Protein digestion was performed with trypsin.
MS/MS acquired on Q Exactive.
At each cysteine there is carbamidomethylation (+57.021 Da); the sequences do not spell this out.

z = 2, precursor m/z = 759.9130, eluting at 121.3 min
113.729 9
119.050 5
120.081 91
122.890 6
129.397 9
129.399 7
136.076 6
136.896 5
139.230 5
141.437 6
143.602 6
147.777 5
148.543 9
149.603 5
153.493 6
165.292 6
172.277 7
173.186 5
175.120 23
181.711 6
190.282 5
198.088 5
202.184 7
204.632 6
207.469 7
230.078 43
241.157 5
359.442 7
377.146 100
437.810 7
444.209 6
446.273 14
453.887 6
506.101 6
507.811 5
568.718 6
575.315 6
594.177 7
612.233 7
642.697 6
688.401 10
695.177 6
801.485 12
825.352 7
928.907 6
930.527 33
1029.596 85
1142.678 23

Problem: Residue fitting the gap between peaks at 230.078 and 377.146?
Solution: The separation is 147.068, consistent with phenylalanine (F) at residue mass 147.068.

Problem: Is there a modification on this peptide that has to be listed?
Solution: None to report.

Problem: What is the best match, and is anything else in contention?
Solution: NDFIVEIIEASLR
Match confidence: very high, 99%
Runners-up: none

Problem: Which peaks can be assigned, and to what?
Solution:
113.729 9 n/a
119.050 5 n/a
120.081 91 imm(F)
122.890 6 n/a
129.397 9 n/a
129.399 7 n/a
136.076 6 n/a
136.896 5 n/a
139.230 5 n/a
141.437 6 n/a
143.602 6 n/a
147.777 5 n/a
148.543 9 n/a
149.603 5 n/a
153.493 6 n/a
165.292 6 n/a
172.277 7 n/a
173.186 5 n/a
175.120 23 y(1)
181.711 6 n/a
190.282 5 n/a
198.088 5 n/a
202.184 7 n/a
204.632 6 n/a
207.469 7 n/a
230.078 43 b(2)
241.157 5 n/a
359.442 7 n/a
377.146 100 b(3)
437.810 7 n/a
444.209 6 n/a
446.273 14 y(4)
453.887 6 n/a
506.101 6 n/a
507.811 5 n/a
568.718 6 n/a
575.315 6 y(5)
594.177 7 n/a
612.233 7 n/a
642.697 6 n/a
688.401 10 y(6)
695.177 6 n/a
801.485 12 y(7)
825.352 7 n/a
928.907 6 n/a
930.527 33 y(8)
1029.596 85 y(9)
1142.678 23 y(10)